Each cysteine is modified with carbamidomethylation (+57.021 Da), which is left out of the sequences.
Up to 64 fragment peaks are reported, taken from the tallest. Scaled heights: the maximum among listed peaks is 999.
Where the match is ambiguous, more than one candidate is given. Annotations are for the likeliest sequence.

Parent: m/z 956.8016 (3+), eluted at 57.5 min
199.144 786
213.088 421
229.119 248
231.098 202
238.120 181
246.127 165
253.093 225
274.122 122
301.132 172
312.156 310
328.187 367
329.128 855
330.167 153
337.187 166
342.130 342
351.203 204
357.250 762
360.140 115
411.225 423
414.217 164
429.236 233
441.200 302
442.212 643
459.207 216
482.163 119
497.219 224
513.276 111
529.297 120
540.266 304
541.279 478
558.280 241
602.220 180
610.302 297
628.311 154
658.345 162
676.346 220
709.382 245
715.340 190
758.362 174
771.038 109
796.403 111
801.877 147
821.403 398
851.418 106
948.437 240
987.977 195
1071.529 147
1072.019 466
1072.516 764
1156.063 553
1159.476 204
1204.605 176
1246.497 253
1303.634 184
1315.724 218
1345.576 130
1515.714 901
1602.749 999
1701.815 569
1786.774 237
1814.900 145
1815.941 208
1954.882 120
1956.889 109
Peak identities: 199.144 [b2] | 213.088 [internal PD] | 229.119 [internal VE] | 231.098 [internal ET] | 246.127 [internal CI-CO] | 274.122 [internal CI] | 301.132 [internal HY] | 312.156 [internal VET-H2O] | 328.187 [b3] | 329.128 [internal PAC] | 330.167 [internal VET] | 337.187 [internal PAPA] | 342.130 [internal ETE-H2O] | 357.250 [y3] | 360.140 [internal ETE] | 411.225 [b4-H2O] | 414.217 [internal IHY] | 429.236 [b4] | 442.212 [internal PACI] | 459.207 [internal VETE] | 497.219 [internal PAPAC] | 529.297 [y5] | 540.266 [b5-H2O] | 541.279 [internal PACIV] | 558.280 [b5] | 610.302 [internal PAPACI] | 628.311 [internal PACIVS] | 658.345 [y6] | 758.362 [y13 2+] | 801.877 [y14 2+] | 821.403 [y7] | 851.418 [y15 2+] | 987.977 [y17 2+] | 1072.019 [y19 2+] | 1072.516 [y19 2+ 13C] | 1156.063 [y21 2+] | 1303.634 [y11] | 1515.714 [y13] | 1602.749 [y14] | 1701.815 [y15] | 1814.900 [y16]
Call: VVETEPAPACIVSPDTMIHYEGDPIK
Confidence in the match: 0.99
Chemical formula: C126H198N30O42S2 | Precursor error: +3.8 ppm | Share of listed intensity explained: 77% | Neutral mass: 2867.383 Da

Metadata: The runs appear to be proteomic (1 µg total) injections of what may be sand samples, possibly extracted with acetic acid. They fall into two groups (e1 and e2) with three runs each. enzyme=trypsin. Peptide fragmentation: HCD.